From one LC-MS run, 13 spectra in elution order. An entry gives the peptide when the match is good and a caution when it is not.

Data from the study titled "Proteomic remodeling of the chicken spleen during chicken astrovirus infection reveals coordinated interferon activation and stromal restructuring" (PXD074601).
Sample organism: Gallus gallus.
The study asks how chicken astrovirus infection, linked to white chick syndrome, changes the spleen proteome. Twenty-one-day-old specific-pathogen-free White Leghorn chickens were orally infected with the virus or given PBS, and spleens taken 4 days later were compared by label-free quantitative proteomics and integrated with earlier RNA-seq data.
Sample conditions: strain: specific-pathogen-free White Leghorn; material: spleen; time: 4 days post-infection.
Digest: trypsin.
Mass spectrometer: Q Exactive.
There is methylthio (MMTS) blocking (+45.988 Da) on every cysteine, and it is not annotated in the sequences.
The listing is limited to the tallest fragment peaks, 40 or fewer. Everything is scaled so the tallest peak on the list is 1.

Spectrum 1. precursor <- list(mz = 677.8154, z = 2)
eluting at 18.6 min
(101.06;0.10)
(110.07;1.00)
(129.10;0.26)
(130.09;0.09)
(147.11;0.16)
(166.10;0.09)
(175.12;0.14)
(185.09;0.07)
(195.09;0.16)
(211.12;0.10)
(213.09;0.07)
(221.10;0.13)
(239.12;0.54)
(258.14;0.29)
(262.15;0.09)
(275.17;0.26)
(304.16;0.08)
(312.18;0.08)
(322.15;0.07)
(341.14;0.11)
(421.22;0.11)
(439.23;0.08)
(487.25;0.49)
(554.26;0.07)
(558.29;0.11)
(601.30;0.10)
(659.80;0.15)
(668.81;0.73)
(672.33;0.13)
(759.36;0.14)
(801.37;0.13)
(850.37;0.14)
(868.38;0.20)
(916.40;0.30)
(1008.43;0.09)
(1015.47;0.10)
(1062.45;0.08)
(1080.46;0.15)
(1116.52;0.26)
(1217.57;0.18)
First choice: HTRMTMTDAYK [45%]
Labelled peaks: 147.11 [y1 +K], 1116.52 [y9], 1217.57 [y10 +T], 239.12 [b2 +HT], 130.09 [y1-NH3], 221.10 [b2-H2O], 211.12 [a2], 668.81 [prec-H2O^2], 110.07 [Imm-H]
Looks chimeric with: HTTVNENAPDQK/2 at m/z 677.32, with 275.17 [y2], 439.23 [b4], 487.25 [y4], 558.29 [y5], 672.33 [y6], 801.37 [y7]

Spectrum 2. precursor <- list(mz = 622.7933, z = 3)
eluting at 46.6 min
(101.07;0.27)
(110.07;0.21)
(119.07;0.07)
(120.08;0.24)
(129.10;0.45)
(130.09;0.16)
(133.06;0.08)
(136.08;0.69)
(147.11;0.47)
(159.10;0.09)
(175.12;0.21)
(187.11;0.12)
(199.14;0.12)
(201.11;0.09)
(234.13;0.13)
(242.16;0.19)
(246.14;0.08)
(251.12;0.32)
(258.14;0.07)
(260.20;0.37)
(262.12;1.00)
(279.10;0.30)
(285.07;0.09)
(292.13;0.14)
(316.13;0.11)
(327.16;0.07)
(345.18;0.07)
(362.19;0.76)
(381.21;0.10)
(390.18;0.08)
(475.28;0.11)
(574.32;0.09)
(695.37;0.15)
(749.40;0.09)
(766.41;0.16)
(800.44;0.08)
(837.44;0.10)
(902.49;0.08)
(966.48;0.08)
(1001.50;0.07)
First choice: unidentified

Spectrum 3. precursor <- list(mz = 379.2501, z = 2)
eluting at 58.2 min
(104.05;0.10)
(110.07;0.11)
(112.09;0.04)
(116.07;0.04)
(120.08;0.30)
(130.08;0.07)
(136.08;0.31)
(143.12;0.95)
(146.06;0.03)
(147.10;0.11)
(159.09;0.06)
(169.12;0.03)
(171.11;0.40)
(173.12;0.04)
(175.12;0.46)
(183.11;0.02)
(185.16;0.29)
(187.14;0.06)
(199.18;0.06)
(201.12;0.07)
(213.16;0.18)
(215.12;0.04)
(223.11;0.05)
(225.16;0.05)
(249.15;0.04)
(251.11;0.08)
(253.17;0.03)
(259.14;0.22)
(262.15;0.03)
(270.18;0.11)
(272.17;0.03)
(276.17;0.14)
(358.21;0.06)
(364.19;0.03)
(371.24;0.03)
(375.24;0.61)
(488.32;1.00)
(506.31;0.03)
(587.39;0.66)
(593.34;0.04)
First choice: GLVLVTR [85%]
Monoisotopic mass: 756.4858 Da
Labelled peaks: 175.12 [y1 +R], 276.17 [y2 +T], 375.24 [y3 +V], 488.32 [y4 +L], 587.39 [y5 +V], 171.11 [b2 +GL], 270.18 [b3 +V], 259.14 [y2-NH3], 358.21 [y3-NH3], 143.12 [a2], 183.11 [internal VT-H2O], 185.16 [internal LV-CO], 201.12 [internal VT], 213.16 [internal LV], 112.09 [Imm-R-NH3]

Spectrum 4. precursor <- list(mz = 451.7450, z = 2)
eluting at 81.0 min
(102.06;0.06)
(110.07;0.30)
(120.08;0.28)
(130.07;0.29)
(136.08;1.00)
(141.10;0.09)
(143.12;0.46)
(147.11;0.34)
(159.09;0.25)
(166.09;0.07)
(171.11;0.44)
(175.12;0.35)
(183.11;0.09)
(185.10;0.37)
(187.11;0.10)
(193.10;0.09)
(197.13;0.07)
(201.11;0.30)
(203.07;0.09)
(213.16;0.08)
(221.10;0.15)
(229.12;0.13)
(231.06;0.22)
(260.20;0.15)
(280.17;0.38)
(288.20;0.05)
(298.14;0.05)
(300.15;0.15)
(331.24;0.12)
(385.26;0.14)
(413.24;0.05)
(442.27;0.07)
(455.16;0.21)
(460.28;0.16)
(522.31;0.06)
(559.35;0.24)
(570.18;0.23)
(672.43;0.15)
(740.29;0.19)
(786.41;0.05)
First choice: no reliable match

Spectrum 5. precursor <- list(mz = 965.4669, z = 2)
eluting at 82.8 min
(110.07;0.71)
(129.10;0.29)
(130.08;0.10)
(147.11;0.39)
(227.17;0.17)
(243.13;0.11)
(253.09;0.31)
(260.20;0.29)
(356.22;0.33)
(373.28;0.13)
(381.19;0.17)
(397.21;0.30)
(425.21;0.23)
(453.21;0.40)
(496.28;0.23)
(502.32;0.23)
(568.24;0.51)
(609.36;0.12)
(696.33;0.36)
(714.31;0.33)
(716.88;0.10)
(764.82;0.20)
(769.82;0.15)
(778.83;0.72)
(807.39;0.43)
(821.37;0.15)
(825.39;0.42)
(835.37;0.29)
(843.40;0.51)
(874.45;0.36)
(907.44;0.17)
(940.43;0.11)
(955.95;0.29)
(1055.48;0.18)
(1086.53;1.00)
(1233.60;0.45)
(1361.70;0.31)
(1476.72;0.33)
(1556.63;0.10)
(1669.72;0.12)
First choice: no peptide assigned

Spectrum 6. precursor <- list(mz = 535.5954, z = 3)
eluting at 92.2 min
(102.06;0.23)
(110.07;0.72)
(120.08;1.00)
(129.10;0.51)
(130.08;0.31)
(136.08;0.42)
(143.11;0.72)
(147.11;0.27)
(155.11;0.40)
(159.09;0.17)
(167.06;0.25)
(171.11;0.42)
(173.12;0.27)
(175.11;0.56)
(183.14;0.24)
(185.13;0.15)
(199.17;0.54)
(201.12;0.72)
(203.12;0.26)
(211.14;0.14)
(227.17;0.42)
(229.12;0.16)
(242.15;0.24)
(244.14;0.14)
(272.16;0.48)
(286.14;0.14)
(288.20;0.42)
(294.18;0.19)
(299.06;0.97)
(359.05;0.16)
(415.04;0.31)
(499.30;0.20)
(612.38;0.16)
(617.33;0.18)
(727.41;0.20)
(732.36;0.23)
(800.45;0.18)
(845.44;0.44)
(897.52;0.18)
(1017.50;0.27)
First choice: no confident match

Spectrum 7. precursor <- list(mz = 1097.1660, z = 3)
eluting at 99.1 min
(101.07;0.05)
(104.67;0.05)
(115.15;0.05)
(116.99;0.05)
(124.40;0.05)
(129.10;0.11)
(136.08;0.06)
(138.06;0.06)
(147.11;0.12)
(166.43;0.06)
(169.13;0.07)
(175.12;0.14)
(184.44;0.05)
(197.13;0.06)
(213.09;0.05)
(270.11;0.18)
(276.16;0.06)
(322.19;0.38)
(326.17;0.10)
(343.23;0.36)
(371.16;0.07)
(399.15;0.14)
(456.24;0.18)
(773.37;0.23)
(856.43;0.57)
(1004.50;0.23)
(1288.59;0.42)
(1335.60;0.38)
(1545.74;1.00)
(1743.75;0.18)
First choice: not identified

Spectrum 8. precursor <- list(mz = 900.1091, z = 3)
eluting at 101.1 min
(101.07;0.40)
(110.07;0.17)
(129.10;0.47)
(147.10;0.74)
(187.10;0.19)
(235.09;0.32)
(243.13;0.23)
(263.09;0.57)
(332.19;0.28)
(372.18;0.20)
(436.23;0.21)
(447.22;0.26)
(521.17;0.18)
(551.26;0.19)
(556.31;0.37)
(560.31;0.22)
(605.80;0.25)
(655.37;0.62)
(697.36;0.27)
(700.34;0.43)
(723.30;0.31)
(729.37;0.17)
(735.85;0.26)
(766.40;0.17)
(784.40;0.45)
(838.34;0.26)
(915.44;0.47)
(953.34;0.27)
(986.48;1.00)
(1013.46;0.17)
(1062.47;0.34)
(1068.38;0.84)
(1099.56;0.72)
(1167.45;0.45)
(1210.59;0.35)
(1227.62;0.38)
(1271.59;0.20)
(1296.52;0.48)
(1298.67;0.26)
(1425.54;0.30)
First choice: (-17.03)-QIFEKHYPGRSSWLPHYWMPR [45%]
Labelled peaks: 986.48 [y7], 1099.56 [y8 +L], 766.40 [b6], 110.07 [Imm-H]
Looks chimeric with: ICLEEVDDDGDDFGGR/2 at m/z 900.86, with 263.09 [b2], 436.23 [y4], 551.26 [y5], 723.30 [y7], 838.34 [y8], 1068.38 [y10], 1167.45 [y11], 1425.54 [y13]

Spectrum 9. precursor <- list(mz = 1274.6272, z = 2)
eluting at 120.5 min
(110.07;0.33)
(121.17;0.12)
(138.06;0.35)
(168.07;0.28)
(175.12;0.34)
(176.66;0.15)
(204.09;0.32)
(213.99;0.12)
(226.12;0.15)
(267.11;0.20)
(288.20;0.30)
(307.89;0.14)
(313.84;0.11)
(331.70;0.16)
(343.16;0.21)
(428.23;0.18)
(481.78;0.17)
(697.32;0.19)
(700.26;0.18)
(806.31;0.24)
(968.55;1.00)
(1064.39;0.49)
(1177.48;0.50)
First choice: unidentified

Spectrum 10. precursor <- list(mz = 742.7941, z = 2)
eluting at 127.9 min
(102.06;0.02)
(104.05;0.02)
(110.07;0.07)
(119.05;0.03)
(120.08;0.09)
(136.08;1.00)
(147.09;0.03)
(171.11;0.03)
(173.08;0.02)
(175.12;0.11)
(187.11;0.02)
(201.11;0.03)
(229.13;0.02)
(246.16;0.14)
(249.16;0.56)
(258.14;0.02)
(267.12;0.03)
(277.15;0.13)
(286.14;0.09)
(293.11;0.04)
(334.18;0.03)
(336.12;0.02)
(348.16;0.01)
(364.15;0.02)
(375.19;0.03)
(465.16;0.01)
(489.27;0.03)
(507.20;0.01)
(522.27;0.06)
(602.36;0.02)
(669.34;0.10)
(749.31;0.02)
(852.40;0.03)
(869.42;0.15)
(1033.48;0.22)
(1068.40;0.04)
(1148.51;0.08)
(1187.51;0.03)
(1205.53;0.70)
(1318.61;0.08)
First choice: DGIMGCINQNPCK [55%]
Labelled peaks: 507.20 [y4], 749.31 [y6 +NQ], 1068.40 [y9 +GCI], 286.14 [b3 +DGI], 258.14 [a3], 104.05 [Imm-M]

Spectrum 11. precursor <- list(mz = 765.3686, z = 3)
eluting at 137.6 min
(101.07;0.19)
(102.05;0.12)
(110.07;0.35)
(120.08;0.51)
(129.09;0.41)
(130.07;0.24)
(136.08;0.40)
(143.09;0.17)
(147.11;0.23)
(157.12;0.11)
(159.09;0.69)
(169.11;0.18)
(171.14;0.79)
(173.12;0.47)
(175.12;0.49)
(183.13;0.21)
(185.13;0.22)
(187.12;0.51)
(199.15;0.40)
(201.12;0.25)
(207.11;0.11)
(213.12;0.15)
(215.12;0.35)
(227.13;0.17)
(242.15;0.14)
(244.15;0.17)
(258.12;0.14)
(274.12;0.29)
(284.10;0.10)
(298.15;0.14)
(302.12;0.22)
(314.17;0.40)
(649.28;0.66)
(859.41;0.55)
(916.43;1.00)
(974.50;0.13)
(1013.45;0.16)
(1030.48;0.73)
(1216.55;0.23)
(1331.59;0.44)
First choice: none found
A peptide near this m/z would explain some peaks: VVDWNGPLPLCDR/2 at m/z 765.37, with 175.12 [y1], 199.15 [b2], 314.17 [b3], 649.28 [y5], 859.41 [y7], 916.43 [y8], 1030.48 [y9], 1331.59 [y11]

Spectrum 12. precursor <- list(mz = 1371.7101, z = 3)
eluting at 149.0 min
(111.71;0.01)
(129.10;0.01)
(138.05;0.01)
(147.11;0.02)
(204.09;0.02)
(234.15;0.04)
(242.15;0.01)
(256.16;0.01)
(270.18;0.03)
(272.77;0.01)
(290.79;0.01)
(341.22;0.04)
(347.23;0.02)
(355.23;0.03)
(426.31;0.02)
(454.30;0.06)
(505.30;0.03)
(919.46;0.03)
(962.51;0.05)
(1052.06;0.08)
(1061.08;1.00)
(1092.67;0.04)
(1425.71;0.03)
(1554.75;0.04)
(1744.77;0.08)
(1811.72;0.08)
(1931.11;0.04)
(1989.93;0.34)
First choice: unassigned

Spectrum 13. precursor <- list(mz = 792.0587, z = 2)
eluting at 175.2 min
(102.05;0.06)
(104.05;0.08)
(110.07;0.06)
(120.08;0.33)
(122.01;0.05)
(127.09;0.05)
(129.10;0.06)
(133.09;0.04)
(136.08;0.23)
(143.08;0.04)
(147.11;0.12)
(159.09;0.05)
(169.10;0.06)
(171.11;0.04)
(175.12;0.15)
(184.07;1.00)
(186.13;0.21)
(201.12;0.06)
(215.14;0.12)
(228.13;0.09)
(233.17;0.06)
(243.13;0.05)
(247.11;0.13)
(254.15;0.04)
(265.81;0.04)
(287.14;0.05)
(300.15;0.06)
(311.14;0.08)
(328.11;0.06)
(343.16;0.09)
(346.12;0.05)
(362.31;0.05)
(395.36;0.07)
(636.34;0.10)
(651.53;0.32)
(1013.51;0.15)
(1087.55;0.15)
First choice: not identified